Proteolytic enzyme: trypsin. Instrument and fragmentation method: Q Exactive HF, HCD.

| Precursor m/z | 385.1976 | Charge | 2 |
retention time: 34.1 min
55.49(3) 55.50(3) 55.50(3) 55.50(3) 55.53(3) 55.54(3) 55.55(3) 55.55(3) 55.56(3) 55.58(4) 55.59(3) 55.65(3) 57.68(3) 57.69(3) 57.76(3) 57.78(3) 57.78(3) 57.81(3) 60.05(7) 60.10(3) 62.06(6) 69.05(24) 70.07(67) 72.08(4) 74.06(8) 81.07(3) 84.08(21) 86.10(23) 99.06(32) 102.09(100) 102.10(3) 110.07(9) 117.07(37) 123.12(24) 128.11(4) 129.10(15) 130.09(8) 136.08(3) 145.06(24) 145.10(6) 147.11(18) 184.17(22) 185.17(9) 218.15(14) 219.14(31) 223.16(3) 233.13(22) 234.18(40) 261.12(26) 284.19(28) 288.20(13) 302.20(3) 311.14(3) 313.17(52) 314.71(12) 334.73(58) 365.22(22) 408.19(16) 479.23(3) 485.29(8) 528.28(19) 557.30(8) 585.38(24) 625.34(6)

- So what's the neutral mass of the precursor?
  A neutral mass of 768.381 Da follows from (m/z − 1.00728) × 2.

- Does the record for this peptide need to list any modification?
  No, nothing to report.

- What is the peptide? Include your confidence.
  GSPYFAK (confidence 0.99)

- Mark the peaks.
  70.07 = imm. P, 313.17 = y5 2+, 117.07 = a2, 145.06 = b2, 365.22 = y3, 84.08 = imm. K-NH3, 528.28 = y4, 147.11 = y1, 408.19 = internal PYF, 129.10 = y1-H2O, 218.15 = y2, 130.09 = y1-NH3, 60.05 = imm. S, 625.34 = y5, 136.08 = imm. Y, 479.23 = internal PYFA